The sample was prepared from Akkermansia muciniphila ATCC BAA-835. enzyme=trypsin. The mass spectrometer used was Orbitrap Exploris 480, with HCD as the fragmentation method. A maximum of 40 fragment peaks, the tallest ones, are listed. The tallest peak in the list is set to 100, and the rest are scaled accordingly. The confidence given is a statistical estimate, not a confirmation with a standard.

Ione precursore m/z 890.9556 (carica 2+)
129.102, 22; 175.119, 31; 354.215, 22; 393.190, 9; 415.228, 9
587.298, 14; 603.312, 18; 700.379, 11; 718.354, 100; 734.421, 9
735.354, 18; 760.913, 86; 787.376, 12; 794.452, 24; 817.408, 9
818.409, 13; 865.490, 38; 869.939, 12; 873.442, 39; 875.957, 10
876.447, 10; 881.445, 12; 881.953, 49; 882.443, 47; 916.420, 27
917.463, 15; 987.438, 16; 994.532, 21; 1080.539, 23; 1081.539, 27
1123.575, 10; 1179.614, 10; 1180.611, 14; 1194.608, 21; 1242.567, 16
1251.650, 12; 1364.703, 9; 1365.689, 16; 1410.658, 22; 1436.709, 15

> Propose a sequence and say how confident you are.
MEGIRAEEAPASPAPVR [99%]

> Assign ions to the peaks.
175.12: y1, 354.22: y3-NH3, 587.30: b5, 760.91: y15²⁺, 787.38: b7, 794.45: y8, 865.49: y9, 881.95: precursor-H2O²⁺, 882.44: precursor-NH3²⁺, 916.42: b8, 994.53: y10, 1123.58: y11, 1194.61: y12, 1242.57: b12, 1410.66: b14

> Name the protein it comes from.
PUA domain containing protein (Amuc_1818, B2UN25), residues 204 to 220.

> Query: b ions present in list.
b5, b7, b8, b12 and b14.